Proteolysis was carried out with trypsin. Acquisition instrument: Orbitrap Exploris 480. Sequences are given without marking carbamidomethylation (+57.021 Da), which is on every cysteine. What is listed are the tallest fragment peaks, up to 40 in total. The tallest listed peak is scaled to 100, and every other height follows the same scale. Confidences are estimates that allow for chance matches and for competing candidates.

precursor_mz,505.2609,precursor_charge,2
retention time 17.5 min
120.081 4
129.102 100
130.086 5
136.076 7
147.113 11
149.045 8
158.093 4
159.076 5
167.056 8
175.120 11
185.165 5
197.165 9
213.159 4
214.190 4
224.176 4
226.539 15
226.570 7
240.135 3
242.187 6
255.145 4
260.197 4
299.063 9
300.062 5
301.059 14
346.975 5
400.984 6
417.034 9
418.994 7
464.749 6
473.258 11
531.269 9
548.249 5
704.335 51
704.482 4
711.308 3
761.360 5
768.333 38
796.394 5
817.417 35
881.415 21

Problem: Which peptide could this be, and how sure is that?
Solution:
1) KLGYEM(+15.99)PR	near certain

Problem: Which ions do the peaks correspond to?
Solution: 704.34 -> y6-CH4SO, 768.33 -> y6, 817.42 -> y7-CH4SO, 881.42 -> y7, 175.12 -> y1, 473.26 -> precursor-CH4SO++, 136.08 -> Imm-Y, 242.19 -> b2, 548.25 -> y4, 255.15 -> y2-NH3, 214.19 -> a2, 224.18 -> b2-H2O, 158.09 -> y1-NH3, 711.31 -> y5

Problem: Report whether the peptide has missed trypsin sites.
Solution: 1 altogether: after K1.

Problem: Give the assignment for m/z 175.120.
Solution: Ion: y1. m/z: 175.120. Corresponds to the last residue (R), charge 1+.

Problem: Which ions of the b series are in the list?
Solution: b2.

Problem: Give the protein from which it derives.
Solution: Phosphate butyryltransferase (CBS1_07980, A0ABX5QTS6), residues 161 to 168.